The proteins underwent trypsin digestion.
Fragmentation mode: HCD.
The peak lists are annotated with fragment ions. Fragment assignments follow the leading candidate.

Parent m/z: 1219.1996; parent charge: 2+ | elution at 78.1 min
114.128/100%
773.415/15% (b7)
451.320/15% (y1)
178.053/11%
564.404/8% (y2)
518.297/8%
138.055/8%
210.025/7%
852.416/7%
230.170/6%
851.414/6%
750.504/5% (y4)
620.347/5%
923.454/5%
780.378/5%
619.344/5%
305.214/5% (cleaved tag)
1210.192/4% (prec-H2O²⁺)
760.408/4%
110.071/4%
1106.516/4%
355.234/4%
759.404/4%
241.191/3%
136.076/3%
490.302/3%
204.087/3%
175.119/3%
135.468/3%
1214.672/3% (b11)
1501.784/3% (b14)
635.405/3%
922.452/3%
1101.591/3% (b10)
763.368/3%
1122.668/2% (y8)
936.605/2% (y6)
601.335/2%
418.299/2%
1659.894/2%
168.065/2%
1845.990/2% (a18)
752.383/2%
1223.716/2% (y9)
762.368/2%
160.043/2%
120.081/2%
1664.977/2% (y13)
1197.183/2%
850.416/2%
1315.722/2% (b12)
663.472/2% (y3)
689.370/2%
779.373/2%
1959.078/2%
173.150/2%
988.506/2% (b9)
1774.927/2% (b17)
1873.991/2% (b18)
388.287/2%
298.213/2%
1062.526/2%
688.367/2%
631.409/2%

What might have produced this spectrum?
STTLRVDQSILTGESVSVIK(+304.21)
Est. probability: 99%
Next best: none

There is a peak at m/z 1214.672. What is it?
The peak at m/z 1214.672 comes from b11, that is, the first 11 residues (STTLRVDQSIL), charge 1+.

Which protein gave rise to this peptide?
Sarcoplasmic/endoplasmic reticulum calcium ATPase 1 (Atp2a1, Q8R429, Mus musculus), residues 170 to 189 (shared; other genes: 1).

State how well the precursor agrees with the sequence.
Theoretical m/z 1219.1953; mass error +3.5 ppm.